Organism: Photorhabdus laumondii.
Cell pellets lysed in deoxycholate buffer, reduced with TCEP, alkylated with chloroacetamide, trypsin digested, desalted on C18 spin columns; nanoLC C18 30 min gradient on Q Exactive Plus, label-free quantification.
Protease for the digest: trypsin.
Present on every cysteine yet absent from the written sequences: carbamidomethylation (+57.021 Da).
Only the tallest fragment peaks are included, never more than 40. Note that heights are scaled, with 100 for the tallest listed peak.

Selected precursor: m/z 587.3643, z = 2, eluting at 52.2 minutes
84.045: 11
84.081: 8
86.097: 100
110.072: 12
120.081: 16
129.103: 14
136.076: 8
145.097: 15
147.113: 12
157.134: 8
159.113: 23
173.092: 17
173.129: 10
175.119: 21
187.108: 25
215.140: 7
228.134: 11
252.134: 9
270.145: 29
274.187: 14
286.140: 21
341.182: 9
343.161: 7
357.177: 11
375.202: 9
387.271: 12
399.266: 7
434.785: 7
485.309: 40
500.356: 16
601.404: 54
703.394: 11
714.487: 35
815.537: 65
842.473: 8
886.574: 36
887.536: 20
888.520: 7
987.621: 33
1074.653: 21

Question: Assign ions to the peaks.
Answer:
86.097,imm L/I
145.097,int. TA-CO
159.113,a2
173.092,int. TA
175.119,y1
187.108,b2
215.140,int. TL
270.145,b3-H2O
274.187,y2
341.182,b4-H2O
387.271,y3
399.266,y7-H2O(2+)
434.785,y8-H2O(2+)
485.309,y9-H2O(2+)
500.356,y4
601.404,y5
714.487,y6
815.537,y7
886.574,y8
987.621,y9
1074.653,y10

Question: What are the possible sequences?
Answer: VSTATLTLLVR
Assignment confidence: 0.99

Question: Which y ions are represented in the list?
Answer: y1, y2, y3, y4, y5, y6, y7, y8, y9 and y10.

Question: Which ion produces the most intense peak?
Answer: The ion imm L/I gives the peak at m/z 86.097; it corresponds to the immonium ion of leucine or isoleucine.

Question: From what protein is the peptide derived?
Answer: S-adenosylmethionine synthase (metK, Q7N119), residues 321 to 331.

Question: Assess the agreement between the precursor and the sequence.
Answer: With a calculated m/z of 587.3637, the error comes to +1.0 ppm.